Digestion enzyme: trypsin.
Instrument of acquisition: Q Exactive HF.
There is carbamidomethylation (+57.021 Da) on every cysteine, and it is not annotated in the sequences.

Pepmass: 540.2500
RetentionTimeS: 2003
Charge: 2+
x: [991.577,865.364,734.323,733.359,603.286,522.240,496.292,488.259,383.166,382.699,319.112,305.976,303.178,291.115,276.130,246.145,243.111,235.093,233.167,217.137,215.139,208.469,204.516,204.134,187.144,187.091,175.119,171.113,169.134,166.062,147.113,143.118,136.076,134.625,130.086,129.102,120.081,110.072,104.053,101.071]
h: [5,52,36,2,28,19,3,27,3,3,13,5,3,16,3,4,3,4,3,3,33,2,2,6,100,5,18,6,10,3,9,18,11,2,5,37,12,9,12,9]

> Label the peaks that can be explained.
immonium Q (101.071), immonium M (104.053), y1 (175.119), a2 (187.144), b2 (215.139), int(NQ) (243.111), y2 (303.178), y4 (488.259), y5 (603.286), y6 (734.323), y7 (865.364)

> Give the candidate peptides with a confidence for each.
1) TLMMDANQR [99%]

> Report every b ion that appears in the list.
b2.

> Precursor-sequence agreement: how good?
The deviation from the calculated m/z of 540.2523 is -4.2 ppm.

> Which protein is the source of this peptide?
Mitochondrial enolase superfamily member 1 (ENOSF1, Q7L5Y1), residues 246 to 254.

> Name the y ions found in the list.
y1, y2, y4, y5, y6 and y7.